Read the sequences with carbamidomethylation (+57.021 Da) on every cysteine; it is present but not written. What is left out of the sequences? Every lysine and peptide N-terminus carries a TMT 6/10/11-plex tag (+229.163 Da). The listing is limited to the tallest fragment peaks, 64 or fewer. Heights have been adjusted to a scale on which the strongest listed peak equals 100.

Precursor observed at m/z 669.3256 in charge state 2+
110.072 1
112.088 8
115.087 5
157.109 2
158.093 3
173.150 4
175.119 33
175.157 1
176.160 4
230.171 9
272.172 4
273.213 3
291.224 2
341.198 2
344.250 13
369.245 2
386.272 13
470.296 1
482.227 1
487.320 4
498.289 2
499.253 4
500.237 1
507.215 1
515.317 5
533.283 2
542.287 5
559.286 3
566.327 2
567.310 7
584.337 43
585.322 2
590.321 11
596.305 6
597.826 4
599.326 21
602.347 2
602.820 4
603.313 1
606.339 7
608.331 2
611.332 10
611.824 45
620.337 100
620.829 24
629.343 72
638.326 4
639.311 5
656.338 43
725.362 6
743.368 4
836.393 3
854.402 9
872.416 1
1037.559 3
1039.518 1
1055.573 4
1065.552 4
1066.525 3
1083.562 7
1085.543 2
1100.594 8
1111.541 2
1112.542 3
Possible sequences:
* RES[Phospho]PPSAER 99%
Mods: phosphorylation on S3
Theoretical neutral mass: 1336.6339 Da
Precursor error: +2.0 ppm
Explained intensity: 49%
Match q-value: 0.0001
Observed mass: 1336.637 Da
Peak assignments: 175.119 y1 | 559.286 y5 | 656.338 y6 | 386.272 b1 | 515.317 b2 | 482.227 b6 2+ | 157.109 y1-H2O | 158.093 y1-NH3 | 638.326 y6-H2O | 639.311 y6-NH3 | 725.362 y7-H3PO4 | 854.402 y8-H3PO4 | 498.289 b2-NH3 | 584.337 b3-H3PO4 | 341.198 b4-H3PO4 2+ | 1065.552 b8-H3PO4 | 533.283 b8-H3PO4 2+ | 487.320 a2 | 620.337 precursor-H3PO4 2+ | 112.088 Imm-R-NH3 | 230.171 intact tag

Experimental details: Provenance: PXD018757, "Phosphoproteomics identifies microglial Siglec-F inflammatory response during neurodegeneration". Taxon: Mus musculus. Sample details: method: TMT labelled, phosphopeptide enrichment, LC-MS/MS. The proteins were cleaved with trypsin. The peptide ions were fragmented by HCD.